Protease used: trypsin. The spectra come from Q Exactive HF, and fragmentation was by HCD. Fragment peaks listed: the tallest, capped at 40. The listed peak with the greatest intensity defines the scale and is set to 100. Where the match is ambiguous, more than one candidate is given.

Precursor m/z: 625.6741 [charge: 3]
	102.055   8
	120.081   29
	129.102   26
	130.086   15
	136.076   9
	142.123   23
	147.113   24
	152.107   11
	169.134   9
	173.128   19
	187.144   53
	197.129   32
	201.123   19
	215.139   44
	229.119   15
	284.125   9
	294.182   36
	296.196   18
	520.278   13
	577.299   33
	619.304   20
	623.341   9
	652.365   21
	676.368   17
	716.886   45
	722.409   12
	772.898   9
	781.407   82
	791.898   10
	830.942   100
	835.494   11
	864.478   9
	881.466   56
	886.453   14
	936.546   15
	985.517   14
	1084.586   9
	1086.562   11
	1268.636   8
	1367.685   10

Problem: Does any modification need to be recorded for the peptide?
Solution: No.

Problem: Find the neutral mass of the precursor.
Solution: The neutral mass is 1874.000 Da, from (m/z − 1.00728) × 3.

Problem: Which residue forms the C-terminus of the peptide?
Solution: Lysine (K)

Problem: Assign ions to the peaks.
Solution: imm(E) 102.06, imm(F) 120.08, y1-H2O+ 129.10, y1-NH3+ 130.09, y1+ 147.11, internal-TV-CO 173.13, a2+ 187.14, b2-H2O+ 197.13, internal-TV 201.12, b2+ 215.14, internal-VE 229.12, internal-GPE 284.13, y2+ 294.18, b3-H2O+ 296.20, y4+ 520.28, y5+ 577.30, y12++ 652.37, y6+ 676.37, y13++ 716.89, y14-NH3++ 772.90, y14++ 781.41, y15++ 830.94, y16++ 881.47, b10+ 1086.56

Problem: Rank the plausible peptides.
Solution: LTVEEAVRMGIVGPEFK
Probability correct: 99%
Alternatives: none

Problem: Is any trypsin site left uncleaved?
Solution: missed=1; after R8.

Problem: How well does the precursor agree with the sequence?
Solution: theoretical_mz=625.6730; error=+1.8 ppm.

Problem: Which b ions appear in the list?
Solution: b2 and b10.

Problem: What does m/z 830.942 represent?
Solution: m/z 830.942, ion y15++, the last 15 residues (VEEAVRMGIVGPEFK), charge 2+.